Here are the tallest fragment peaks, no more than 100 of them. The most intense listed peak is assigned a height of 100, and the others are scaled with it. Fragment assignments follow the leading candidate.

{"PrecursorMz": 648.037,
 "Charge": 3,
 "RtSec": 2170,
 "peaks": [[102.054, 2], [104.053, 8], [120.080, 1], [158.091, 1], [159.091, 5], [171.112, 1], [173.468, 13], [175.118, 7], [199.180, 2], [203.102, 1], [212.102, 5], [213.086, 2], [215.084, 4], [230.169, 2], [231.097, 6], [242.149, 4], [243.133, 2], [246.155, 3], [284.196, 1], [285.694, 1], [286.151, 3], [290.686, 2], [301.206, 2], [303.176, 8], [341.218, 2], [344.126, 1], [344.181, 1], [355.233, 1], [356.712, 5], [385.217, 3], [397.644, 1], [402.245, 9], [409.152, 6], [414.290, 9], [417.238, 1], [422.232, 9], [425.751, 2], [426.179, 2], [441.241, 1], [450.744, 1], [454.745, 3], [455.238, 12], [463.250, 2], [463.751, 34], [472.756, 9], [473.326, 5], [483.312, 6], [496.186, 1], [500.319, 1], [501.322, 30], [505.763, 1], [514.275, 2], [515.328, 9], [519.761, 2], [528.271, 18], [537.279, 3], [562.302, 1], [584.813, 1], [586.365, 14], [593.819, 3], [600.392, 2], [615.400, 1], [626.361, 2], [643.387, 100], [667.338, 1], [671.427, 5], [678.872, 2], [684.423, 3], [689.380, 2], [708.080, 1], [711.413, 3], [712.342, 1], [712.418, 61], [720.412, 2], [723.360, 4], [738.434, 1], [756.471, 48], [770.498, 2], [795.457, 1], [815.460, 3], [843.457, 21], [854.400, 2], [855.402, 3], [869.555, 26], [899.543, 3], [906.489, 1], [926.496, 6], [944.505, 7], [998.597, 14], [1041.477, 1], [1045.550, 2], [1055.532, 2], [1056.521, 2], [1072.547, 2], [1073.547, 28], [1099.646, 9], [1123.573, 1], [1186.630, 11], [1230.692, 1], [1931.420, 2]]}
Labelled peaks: 175.118 y1 +R, 246.155 y2 +A, 303.176 y3 +G, 402.245 y4 +V, 515.328 y5 +L, 586.365 y6 +A, 643.387 y7 +G, 756.471 y8 +I, 869.555 y9 +L, 998.597 y10 +E, 1099.646 y11 +T, 1230.692 y12 +M, 301.206 b1 +(tmt)-A, 414.290 b2 +I, 501.322 b3 +S, 712.418 b5 +PN, 843.457 b6 +M, 944.505 b7 +T, 1073.547 b8 +E, 1186.630 b9 +L, 158.091 y1-NH3, 286.151 y3-NH3, 385.217 y4-NH3, 626.361 y7-NH3, 483.312 b3-H2O, 926.496 b7-H2O, 1055.532 b8-H2O, 1056.521 b8-NH3, 473.326 a3, 684.423 a5, 815.460 a6, 1045.550 a8, 171.112 int IG, 203.102 int TE-CO, 212.102 int PN, 213.086 int TE-H2O, 231.097 int TE, 242.149 int IGA, 243.133 int EL, 284.196 int LIG, 341.218 int GALV, 344.181 int TEL, 355.233 int LIGA, 102.054 imm. E, 104.053 imm. M, 230.169 cleaved tag
First choice: (tmt)-AISPNMTELIGALVGAR (firm)
Modified residues: a TMT 6/10/11-plex tag on the N-terminus
Chemical formula: C82[13C]4H149N22[15N]O25S
Intensity explained: 71%
Precursor neutral mass: 1941.089 Da
Likely co-fragmented peptide: (tmt)-VASLAVEWMGGMGFVR (3+, m/z 647.01): 600.392 b4, 671.427 b5, 723.360 y7, 770.498 b6, 854.400 y8, 899.543 b7

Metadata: Sample source (organism): Thermochaetoides thermophila. Experimental condition: strain: CGMCC 3.17990; material: mycelium; medium: CCM medium; time: 3 days growth; temperature: 30, 50 and 55 °C mixed in one TMT set; fraction: 17. Cleaved with trypsin. How were the spectra acquired? On Q Exactive Plus, using HCD.